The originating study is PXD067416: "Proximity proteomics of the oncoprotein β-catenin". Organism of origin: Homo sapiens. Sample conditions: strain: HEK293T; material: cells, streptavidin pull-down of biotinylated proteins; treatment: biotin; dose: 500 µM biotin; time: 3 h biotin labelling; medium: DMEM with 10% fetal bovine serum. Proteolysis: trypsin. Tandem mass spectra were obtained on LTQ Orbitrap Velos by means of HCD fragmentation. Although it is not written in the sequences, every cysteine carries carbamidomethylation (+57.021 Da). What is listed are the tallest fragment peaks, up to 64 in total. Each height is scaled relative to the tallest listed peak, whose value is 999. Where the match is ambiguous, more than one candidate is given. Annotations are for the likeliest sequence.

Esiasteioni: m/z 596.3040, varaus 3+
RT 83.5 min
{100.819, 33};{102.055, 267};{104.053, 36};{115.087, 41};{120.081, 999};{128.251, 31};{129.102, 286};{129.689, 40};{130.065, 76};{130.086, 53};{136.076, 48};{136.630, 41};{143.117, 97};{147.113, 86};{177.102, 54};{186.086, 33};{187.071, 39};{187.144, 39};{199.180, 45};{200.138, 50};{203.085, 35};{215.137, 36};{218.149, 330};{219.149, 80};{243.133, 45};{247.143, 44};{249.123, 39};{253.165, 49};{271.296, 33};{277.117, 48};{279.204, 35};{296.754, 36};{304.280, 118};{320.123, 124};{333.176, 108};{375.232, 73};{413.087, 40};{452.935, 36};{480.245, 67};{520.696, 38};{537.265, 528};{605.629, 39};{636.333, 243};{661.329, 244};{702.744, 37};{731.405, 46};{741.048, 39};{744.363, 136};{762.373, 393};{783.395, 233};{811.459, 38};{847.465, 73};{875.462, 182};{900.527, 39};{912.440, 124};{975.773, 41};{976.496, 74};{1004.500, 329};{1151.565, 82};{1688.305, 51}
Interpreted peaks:
  147.11 y1
  218.15 y2
  333.18 y3
  480.25 y4
  537.27 y5
  636.33 y6
  783.40 y7
  912.44 y8
  661.33 b5
  762.37 b6
  875.46 b7
  1004.50 b8
  1151.57 b9
  129.10 y1-H2O
  130.09 y1-NH3
  200.14 y2-H2O
  253.17 b2-NH3
  744.36 b6-H2O
  847.47 a7
  187.07 DA internal
  187.14 TL-CO internal
  215.14 TL internal
  219.15 FV-CO internal
  243.13 LE internal
  247.14 FV internal
  249.12 FE-CO internal
  277.12 FE internal
  320.12 GFD internal
  102.06 E immonium
  120.08 F immonium
Best candidate: LRFEDTLEFVGFDAK
Reliability: high, 99%
PTMs: none
Error: -2.0 ppm
Intensity explained: 79%
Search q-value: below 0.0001
Taxon: Homo sapiens